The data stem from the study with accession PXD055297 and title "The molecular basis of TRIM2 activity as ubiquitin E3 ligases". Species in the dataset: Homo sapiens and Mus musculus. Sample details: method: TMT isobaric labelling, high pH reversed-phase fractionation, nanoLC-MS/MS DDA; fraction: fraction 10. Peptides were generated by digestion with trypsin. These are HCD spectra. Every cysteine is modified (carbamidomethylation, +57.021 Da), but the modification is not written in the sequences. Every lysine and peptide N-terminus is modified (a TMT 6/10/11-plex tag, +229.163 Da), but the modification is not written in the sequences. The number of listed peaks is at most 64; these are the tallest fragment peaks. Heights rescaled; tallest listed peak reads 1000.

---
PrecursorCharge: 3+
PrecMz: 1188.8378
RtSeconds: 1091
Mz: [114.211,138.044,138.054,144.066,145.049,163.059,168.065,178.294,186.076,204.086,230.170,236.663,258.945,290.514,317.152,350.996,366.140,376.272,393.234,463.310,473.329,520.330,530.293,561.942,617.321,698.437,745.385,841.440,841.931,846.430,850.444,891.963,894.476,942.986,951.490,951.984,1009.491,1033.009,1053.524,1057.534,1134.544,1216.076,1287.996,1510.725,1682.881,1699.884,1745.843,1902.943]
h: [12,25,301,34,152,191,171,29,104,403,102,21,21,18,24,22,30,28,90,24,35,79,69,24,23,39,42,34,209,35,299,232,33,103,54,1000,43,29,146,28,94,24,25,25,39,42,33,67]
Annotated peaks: 376.272 y1 +K, 463.310 y2 +S, 520.330 y3 +G, 393.234 b1 +Y, 530.293 b2 +H, 617.321 b3 +S, 745.385 b4 +Q, 846.430 b5 +T, 1009.491 b6 +Y, 138.054 ox HexNAc fragment, 144.066 ox HexNAc fragment, 168.065 ox HexNAc-2H2O, 186.076 ox HexNAc-H2O, 204.086 ox HexNAc, 366.140 ox HexHexNAc, 850.444 Y0^2, 951.984 Y1^2, 1053.524 Y2^2, 1134.544 Y3^2, 1699.884 Y0, 1902.943 Y1, 230.170 cleaved tag
Potential peptides: {"YHSQTYGN(HexNAc2Hex9)GSK": "90%"}
Modifications: an N-glycan of composition HexNAc2Hex9 on N8
Elemental formula: C139[13C]8H232N20[15N]2O78
Bonds covered: 9 of 10
Residues whose order the peaks leave open: G7-N8